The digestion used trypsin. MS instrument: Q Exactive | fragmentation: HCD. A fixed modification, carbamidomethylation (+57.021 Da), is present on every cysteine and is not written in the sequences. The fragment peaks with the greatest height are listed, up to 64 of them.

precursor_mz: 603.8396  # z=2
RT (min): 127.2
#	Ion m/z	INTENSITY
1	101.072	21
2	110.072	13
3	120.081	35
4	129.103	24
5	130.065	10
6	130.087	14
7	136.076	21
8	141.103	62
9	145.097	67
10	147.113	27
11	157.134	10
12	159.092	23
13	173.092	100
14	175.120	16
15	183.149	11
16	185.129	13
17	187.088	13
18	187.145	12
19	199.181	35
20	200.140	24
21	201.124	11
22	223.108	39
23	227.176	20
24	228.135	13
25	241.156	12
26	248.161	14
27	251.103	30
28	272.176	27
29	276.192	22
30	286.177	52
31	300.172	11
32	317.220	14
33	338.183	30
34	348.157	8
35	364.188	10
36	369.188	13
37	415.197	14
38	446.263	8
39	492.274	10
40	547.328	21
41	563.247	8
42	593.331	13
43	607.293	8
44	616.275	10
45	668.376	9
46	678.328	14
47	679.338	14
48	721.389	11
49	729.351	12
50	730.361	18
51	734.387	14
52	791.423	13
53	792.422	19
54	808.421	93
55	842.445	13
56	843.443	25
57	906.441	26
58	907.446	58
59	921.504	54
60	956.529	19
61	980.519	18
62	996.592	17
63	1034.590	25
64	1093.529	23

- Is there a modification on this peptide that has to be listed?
  None to report.

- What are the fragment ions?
  y1 (147.113); y3 (317.220); y4 (446.263); y5 (593.331); y6 (721.389); y7 (808.421); y8 (921.504); y9 (1034.590); b2 (173.092); b3 (286.177); y1-H2O (129.103); y1-NH3 (130.087); a2 (145.097); int(FEA) (348.157); Imm-Q (101.072); Imm-F (120.081)

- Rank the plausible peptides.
  TALLSQFEAVK
Posterior probability: 0.99